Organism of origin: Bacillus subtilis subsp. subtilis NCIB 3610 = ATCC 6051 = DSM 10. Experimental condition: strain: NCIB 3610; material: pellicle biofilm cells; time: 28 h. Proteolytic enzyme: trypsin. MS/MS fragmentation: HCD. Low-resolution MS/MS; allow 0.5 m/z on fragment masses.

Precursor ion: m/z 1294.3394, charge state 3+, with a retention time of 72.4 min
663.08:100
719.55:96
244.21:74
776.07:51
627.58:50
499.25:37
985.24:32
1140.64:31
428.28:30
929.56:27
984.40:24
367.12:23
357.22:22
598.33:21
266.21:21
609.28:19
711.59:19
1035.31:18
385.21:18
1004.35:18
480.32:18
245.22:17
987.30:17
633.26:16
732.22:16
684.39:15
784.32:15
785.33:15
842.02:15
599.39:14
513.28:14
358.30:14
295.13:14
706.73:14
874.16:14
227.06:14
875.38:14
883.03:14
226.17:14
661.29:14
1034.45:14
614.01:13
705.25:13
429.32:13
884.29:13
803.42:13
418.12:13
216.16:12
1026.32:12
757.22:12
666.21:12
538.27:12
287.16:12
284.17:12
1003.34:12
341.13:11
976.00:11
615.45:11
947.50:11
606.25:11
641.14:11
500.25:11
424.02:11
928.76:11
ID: GIVWC[Carbamidomethyl]ASHN[Deamidated]NLALLMSQAGPSVTIEPVSYWVAALPK
Confidence: low
Competing matches: GIVWC[Carbamidomethyl]ASHNN[Deamidated]LALLMSQAGPSVTIEPVSYWVAALPK (very low)
The fragments leave the site open.
Fragment ions, taking the likeliest candidate: y2 (244.21); y3 (357.22); y4 (428.28); y5 (499.25); y6 (598.33); y7 (784.32); y8 (947.50); y9 (1034.45); b9 (1026.32); b10 (1140.64); b11(2+) (627.58); b12(2+) (663.08); b13(2+) (719.55); b14(2+) (776.07); y2-18 (226.17); y5 isotope (500.25)